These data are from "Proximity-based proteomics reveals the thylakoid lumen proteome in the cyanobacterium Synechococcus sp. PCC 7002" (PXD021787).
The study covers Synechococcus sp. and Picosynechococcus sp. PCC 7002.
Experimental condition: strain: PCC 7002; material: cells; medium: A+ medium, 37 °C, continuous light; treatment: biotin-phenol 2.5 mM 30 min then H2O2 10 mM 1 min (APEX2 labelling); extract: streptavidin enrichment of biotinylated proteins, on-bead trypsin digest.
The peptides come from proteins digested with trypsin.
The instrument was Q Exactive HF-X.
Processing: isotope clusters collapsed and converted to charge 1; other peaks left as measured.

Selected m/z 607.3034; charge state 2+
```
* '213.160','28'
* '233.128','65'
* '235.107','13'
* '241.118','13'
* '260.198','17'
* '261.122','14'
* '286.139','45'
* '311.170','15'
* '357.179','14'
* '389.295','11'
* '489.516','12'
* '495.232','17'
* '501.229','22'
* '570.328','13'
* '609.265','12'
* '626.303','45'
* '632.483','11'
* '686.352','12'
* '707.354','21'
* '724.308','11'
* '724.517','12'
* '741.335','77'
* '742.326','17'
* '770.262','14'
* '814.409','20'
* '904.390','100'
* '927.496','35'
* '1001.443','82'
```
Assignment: LVPYDNW(+3.99)FR
P(correct): 85%
Other candidates: something else - 15%
Chemical formula: C58H80N14O15 | Theoretical neutral mass: 1212.5928 Da | Neutral mass: 1212.592 Da | Residues whose order the peaks leave open: L1-V2, N6-R9
What each peak is:
213.160	b(2)
233.128	internal-PY-CO
261.122	internal-PY
495.232	y(3)-NH3
501.229	y(7)²⁺
626.303	y(4)
724.308	y(5)-NH3
741.335	y(5)
904.390	y(6)
1001.443	y(7)